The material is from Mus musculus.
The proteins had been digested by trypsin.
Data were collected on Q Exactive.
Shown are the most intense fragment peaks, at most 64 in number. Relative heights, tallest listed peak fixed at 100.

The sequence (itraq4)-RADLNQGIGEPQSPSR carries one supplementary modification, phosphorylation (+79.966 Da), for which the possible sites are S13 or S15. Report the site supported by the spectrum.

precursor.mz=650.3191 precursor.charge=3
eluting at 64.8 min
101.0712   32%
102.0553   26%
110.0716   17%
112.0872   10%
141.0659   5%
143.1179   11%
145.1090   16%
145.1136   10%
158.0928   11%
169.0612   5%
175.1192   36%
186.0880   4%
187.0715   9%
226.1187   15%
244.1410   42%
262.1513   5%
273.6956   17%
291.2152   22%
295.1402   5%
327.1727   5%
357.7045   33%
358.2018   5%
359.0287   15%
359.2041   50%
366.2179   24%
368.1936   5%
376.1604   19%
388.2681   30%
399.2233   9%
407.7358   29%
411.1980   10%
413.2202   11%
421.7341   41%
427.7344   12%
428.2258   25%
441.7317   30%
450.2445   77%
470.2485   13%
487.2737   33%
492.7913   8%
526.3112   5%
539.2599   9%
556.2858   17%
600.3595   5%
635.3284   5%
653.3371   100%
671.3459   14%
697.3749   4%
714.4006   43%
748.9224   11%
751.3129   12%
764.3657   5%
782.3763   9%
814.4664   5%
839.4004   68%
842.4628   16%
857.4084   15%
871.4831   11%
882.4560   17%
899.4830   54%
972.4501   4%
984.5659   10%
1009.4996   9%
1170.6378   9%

The location is S13: (itraq4)-RADLNQGIGEPQS(ph)PSR. y2 at 262.1513 and y3 at 359.2041: consistent with S13, not with S15.

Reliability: 99%
Matched peaks:
101.0712	immonium Q
102.0553	immonium E
112.0872	immonium R-NH3
145.1090	cleaved tag
158.0928	y1-NH3
175.1192	y1
186.0880	internal QG
187.0715	internal AD
226.1187	internal PQ
244.1410	b3++
262.1513	y2
327.1727	y6-H3PO4++
357.7045	b5++
359.2041	y3
376.1604	y6++
413.2202	b6-NH3++
421.7341	b6++
428.2258	y4-H3PO4
441.7317	b7-NH3++
450.2445	b7++
470.2485	b3-NH3
487.2737	b3
556.2858	y5-H3PO4
600.3595	b4
653.3371	y6-H3PO4
697.3749	b5-NH3
714.4006	b5
751.3129	y6
782.3763	y7-H3PO4
814.4664	a6
839.4004	y8-H3PO4
842.4628	b6
871.4831	a7
882.4560	b7-NH3
899.4830	b7
1009.4996	y10-H3PO4